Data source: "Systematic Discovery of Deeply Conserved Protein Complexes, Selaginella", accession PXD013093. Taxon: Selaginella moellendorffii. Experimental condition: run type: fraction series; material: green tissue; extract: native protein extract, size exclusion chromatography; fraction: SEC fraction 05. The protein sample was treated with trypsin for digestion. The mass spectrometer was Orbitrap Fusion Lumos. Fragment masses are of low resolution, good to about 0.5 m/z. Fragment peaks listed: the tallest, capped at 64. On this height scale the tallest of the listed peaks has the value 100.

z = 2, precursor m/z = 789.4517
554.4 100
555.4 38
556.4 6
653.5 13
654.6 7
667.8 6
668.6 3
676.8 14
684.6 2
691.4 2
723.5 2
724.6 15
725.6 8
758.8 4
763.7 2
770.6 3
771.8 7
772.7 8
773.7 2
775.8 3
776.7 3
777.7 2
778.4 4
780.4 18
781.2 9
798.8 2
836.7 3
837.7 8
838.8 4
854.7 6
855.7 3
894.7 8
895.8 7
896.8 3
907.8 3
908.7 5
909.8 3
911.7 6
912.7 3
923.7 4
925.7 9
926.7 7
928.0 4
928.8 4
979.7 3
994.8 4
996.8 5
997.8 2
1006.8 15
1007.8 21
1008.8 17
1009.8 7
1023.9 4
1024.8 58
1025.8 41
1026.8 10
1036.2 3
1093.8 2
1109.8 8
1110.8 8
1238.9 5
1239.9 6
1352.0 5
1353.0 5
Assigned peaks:
554.4: y_4
555.4: y_4 isotope
653.5: y_5
654.6: y_5 isotope
676.8: y_12 2+
684.6: b_6
723.5: b_7-H2O
724.6: y_6
725.6: y_6 isotope
780.4: precursor-H2O 2+
836.7: b_8-H2O
837.7: y_7
838.8: y_7 isotope
854.7: b_8
855.7: b_8 isotope
894.7: y_8
907.8: b_9-H2O
908.7: b_9-NH3
909.8: b_9-NH3 isotope
925.7: b_9
996.8: a_10
1006.8: b_10-H2O
1007.8: b_10-NH3
1008.8: y_9
1009.8: y_9 isotope
1024.8: b_10
1025.8: b_10 isotope
1093.8: a_11
1109.8: y_10
1238.9: y_11
Peptide matches:
1) LILETNGLAVPFYK 99%
Mods: none
Elemental formula: C76H120N16O20
Calculated mass: 1576.8865 Da
Mass error: +1.5 ppm
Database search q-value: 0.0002
Protein: Cupin type-1 domain-containing protein (SELMODRAFT_159799, D8SZZ4)
Position in protein: 75-88
Measured neutral mass: 1576.889 Da
Stretches of unproven order: P11-K14